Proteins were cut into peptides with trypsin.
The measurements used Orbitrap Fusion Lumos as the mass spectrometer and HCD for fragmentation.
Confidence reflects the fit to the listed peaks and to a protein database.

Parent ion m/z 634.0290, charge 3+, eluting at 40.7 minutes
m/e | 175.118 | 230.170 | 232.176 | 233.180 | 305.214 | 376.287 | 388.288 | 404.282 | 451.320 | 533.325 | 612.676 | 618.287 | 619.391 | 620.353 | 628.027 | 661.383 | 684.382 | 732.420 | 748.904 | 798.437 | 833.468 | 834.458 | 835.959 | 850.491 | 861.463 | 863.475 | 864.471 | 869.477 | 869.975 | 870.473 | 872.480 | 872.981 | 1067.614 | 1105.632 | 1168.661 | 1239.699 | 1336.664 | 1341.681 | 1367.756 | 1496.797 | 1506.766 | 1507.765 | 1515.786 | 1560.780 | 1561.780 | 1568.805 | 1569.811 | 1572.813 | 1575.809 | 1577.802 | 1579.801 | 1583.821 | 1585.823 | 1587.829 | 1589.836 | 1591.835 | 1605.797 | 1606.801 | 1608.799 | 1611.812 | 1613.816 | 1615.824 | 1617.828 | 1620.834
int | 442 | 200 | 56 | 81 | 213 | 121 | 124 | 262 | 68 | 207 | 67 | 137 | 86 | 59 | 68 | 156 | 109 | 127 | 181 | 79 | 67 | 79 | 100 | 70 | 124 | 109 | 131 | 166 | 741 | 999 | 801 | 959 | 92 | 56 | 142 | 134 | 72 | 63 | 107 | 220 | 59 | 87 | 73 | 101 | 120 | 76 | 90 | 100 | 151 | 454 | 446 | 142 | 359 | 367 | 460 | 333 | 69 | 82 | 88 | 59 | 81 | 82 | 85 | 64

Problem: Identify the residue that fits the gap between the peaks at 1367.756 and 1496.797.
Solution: They sit 129.041 apart, and that matches glutamate (E) (residue mass 129.043).

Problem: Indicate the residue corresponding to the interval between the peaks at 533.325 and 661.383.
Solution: Difference 128.058, in line with glutamine (Q) (residue mass 128.059).

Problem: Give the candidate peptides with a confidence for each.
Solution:
- (+304.21)-VEQATK(+304.21)PSFER: 0.99

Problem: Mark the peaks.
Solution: 175.12: y1, 404.28: b1, 1496.80: y10, 305.21: cleaved tag, 533.33: b2, 748.90: y10++, 661.38: b3, 1168.66: y7, 618.29: y5-NH3, 1239.70: y8, 732.42: b4, 376.29: a1, 684.38: y9++, 1367.76: y9, 1067.61: y6, 628.03: p-H2O+++, 833.47: b5, 620.35: y8++

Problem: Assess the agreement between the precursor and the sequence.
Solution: Referenced to the computed m/z of 634.0310, the error is -3.1 ppm.